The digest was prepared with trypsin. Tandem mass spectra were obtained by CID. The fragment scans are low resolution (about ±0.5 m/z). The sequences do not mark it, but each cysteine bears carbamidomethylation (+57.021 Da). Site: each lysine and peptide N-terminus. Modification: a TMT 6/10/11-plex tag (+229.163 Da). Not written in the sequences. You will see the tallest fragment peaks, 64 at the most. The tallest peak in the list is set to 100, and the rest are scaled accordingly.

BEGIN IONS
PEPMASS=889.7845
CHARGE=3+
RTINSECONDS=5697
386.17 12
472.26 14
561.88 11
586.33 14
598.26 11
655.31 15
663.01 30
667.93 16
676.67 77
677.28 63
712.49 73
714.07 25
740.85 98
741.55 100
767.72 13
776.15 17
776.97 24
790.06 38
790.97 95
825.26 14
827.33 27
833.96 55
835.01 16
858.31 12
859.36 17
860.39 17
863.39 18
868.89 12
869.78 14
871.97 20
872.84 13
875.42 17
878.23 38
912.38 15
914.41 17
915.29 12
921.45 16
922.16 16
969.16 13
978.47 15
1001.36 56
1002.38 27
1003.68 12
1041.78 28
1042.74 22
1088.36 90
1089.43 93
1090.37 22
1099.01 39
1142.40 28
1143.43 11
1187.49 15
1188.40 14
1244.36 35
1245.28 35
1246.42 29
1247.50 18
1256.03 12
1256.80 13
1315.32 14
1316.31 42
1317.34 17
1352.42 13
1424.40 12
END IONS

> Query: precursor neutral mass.
2666.332 Da, the result of (m/z minus 1.00728) times 3.

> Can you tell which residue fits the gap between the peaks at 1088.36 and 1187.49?
It works out to 99.13, which fits valine (V) (residue mass 99.07).

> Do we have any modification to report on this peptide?
None.

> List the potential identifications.
1. RFPSTGSCTEAGVSSSLQNSPIR (0.99)

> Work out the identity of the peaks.
386.17 (b(1)), 472.26 (y(4)), 561.88 (b(8)^2), 676.67 (b(10)^2), 712.49 (b(11)^2), 740.85 (b(12)^2), 790.06 (b(13)^2), 827.33 (y(7)), 833.96 (b(14)^2), 858.31 (b(6)-NH3), 875.42 (b(6)), 914.41 (y(8)), 915.29 (y(8) 13C), 1001.36 (y(9)), 1002.38 (y(9) 13C), 1088.36 (y(10)), 1089.43 (b(19)-H2O^2), 1099.01 (b(19)^2), 1142.40 (b(20)^2), 1187.49 (y(11)), 1244.36 (y(12)), 1352.42 (b(10))

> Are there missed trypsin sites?
Missed sites: 1, after R1.

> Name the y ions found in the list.
y4, y7, y8, y9, y10, y11 and y12.